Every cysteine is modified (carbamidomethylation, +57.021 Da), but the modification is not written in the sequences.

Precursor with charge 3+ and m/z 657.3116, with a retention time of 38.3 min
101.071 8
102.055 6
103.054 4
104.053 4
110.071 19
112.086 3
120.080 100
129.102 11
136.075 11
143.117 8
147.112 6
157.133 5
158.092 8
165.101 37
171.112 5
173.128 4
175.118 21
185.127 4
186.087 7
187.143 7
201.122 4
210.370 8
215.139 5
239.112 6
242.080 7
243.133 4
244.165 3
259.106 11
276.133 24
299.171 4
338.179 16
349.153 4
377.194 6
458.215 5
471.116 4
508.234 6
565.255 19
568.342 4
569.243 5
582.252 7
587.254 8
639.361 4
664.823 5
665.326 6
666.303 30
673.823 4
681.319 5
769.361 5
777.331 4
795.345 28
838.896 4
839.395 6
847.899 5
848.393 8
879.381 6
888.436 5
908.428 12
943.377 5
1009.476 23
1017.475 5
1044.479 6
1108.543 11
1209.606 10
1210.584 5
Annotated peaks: {"175.118": "y1 +R", "377.194": "y3 +MA", "508.234": "y4 +M", "565.255": "y5 +G", "666.303": "y6 +T", "795.345": "y7 +E", "908.428": "y8 +I", "1009.476": "y9 +T", "1108.543": "y10 +V", "673.823": "y12^2 +HT", "847.899": "y15^2 +YGQ", "276.133": "b2 +FQ", "158.092": "y1-NH3", "777.331": "y7-H2O", "664.823": "y12-H2O^2", "838.896": "y15-H2O^2", "259.106": "b2-NH3", "1044.479": "b9-H2O", "173.128": "TV-CO internal", "186.087": "GQ internal", "187.143": "TI-CO internal", "201.122": "TV internal", "215.139": "TI internal", "239.112": "HT internal", "243.133": "IE internal", "338.179": "HTV internal", "101.071": "imm(Q)", "102.055": "imm(E)", "104.053": "imm(M)", "110.071": "imm(H)", "112.086": "imm(R-NH3)", "120.080": "imm(F)", "136.075": "imm(Y)", "665.326": "y12-H2O^2 isotope", "839.395": "y15-H2O^2 isotope"}
Best hit: FQYGQHTVTIETGMMAR
Posterior probability: 99%
Theoretical neutral mass: 1968.9186 Da | Mass error: -2.9 ppm | Share of listed intensity explained: 69% | Bond coverage: 11 of 16 | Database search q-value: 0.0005

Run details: Enzyme used for proteolysis: trypsin. The mass spectrometer was Q Exactive HF-X.